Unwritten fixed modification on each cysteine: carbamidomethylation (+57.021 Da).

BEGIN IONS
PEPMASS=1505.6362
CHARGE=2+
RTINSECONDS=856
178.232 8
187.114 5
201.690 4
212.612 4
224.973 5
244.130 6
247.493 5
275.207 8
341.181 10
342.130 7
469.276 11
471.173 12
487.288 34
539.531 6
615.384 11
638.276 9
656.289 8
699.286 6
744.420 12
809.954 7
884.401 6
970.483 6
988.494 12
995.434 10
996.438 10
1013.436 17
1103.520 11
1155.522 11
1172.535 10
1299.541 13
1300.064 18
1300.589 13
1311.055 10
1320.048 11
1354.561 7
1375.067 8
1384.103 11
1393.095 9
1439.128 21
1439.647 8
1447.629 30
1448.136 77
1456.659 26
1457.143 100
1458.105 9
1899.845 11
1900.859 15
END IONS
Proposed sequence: EGKPEDEVEPEDEEKS(ph)DEDEKPDKK
Confidence: 0.99
Modified residues: phosphorylation on S16
Formula: C120H189N30O58P
Precursor error: +2.6 ppm
Matched intensity: 40%
Cleavages seen: 10 of 24
Species: Mus musculus
Neutral mass: 3009.258 Da
Order not shown by the fragments: E1-D6, E7-V8, P10-D12, E13-S16, E18-D19, P22-D23
Peak identities:
| m/z | ion |
|---|---|
| 275.207 | y2 |
| 487.288 | y4 |
| 615.384 | y5 |
| 744.420 | y6 |
| 988.494 | y8 |
| 1103.520 | y9 |
| 656.289 | b6 |
| 884.401 | b8 |
| 1013.436 | b9 |
| 1354.561 | b12 |
| 469.276 | y4-H2O |
| 970.483 | y8-H2O |
| 1172.535 | y10-H3PO4 |
| 1899.845 | y16-H3PO4 |
| 638.276 | b6-H2O |
| 995.434 | b9-H2O |
| 1456.659 | precursor-H3PO4 2+ |
| 341.181 | internal-KPD |
| 342.130 | internal-PED |
| 471.173 | internal-PEDE |
| 699.286 | internal-PEDEVE |
| 996.438 | b9-H2O isotope |
| 1900.859 | y16-H3PO4 isotope |

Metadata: This one is from Mus musculus. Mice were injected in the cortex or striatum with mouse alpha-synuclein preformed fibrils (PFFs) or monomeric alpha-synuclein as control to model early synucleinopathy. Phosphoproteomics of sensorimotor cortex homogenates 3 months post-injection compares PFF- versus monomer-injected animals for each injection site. Sample conditions: strain: C57; material: sensorimotor cortex homogenate; treatment: alpha-synuclein preformed fibrils; time: 3 months post-injection; extract: phosphopeptide enrichment (PolyMAC). Peptides were produced with trypsin as the protease. Spectra were acquired by HCD fragmentation; the instrument was Orbitrap Fusion Lumos.